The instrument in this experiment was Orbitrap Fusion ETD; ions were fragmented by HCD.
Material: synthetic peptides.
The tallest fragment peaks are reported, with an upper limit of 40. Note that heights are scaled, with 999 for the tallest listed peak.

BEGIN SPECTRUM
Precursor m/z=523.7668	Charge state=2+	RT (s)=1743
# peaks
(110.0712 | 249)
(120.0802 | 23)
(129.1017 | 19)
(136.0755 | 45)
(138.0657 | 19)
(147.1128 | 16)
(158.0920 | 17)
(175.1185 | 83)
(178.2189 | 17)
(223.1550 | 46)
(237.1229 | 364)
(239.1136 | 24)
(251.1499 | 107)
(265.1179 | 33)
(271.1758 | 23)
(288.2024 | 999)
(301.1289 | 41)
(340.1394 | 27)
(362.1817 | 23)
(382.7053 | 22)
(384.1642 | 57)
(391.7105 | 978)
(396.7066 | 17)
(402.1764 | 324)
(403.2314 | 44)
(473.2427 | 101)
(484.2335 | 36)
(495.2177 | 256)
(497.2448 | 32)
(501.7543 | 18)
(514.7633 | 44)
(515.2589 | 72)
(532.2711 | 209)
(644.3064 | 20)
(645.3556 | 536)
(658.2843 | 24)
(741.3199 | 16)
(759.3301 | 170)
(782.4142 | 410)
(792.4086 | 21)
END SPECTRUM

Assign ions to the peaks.
175.1185: y1+
288.2024: y2+
403.2314: y3+
532.2711: y4+
645.3556: y5+
782.4142: y6+
391.7105: y6++
473.2427: y7++
265.1179: b2+
402.1764: b3+
515.2589: b4+
644.3064: b5+
759.3301: b6+
158.0920: y1-NH3+
271.1758: y2-NH3+
382.7053: y6-H2O++
384.1642: b3-H2O+
497.2448: b4-H2O+
741.3199: b6-H2O+
237.1229: a2+
514.7633: precursor-H2O++
223.1550: int. HL-CO
251.1499: int. HL
301.1289: int. YH
495.2177: int. HLED
110.0712: imm H
136.0755: imm Y

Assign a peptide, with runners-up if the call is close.
TYHLEDLR (99%)

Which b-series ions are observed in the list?
b2, b3, b4, b5 and b6.

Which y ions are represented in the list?
y1, y2, y3, y4, y5, y6 and y7.

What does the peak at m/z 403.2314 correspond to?
The identity of the m/z 403.2314 peak is y3+: the last 3 residues (DLR), charge 1+.

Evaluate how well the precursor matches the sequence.
The error is -0.2 ppm relative to the theoretical m/z of 523.7669.